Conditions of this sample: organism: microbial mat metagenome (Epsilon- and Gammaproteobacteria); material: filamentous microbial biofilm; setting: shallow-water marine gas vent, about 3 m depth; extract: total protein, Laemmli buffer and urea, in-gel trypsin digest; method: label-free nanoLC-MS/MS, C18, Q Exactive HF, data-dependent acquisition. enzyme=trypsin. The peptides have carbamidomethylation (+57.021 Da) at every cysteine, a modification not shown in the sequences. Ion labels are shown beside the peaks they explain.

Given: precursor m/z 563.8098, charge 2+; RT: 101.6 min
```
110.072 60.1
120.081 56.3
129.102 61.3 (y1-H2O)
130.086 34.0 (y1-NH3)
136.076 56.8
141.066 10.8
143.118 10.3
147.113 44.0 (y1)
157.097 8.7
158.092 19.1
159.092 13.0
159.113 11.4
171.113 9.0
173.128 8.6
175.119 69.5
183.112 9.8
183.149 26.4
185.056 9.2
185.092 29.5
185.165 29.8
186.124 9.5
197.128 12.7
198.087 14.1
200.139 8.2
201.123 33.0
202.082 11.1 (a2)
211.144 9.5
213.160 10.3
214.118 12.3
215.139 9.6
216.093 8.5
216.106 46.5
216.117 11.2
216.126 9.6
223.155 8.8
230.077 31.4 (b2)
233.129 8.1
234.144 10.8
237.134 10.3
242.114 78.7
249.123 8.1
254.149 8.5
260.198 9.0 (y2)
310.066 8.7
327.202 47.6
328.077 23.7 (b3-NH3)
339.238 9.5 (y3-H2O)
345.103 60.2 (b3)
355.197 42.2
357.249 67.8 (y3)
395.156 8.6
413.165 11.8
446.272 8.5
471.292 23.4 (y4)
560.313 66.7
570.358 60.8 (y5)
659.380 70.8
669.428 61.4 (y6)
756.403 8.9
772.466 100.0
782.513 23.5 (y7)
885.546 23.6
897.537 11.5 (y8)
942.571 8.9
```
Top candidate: DNDLVVNPLK (very high)
PTMs: none
Chemical formula: C49H83N13O17
Calculated mass: 1125.6030 Da
Mass error: +1.8 ppm
Intensity explained: 31%
Bond coverage: 8 of 9
Neutral mass: 1125.605 Da